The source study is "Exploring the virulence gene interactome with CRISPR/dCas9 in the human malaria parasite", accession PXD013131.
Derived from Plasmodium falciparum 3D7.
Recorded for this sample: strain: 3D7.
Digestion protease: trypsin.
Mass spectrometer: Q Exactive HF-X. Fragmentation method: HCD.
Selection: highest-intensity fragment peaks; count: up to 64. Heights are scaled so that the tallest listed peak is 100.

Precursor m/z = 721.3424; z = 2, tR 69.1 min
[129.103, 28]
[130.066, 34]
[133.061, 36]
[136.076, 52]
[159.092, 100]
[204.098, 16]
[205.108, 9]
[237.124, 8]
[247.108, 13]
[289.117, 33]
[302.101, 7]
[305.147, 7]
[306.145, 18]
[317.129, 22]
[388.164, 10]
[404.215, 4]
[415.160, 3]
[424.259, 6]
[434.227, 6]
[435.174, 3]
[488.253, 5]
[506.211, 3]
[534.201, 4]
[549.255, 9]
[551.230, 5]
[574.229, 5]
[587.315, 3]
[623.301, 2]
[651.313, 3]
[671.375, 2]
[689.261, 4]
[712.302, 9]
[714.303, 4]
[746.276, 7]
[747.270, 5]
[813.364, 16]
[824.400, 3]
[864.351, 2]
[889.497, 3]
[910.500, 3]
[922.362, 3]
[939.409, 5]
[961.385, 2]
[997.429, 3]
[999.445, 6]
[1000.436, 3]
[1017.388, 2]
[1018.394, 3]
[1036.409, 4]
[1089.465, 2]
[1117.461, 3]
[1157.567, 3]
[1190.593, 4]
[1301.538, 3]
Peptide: NAMAYYGPAVVTAN
Probability: 99%
Also possible: nothing close
Formula: C64H96N16O20S; Calculated monoisotopic mass: 1440.6708 Da; Mass error: -0.3 ppm; Matched intensity: 29%; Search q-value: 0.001; Protein's organism: Plasmodium falciparum; Specificity: one end was not made by the enzyme; Order not fixed by the main ion series: N1-M3, Y6-G7, P8-A9
Fragment matches: y1 = 133.061, immonium Y = 136.076, y2 = 204.098, y3 = 305.147, b3 = 317.129, b4 = 388.164, y4 = 404.215, b5-NH3 = 534.201, b5 = 551.230, y7 = 671.375, b9 = 939.409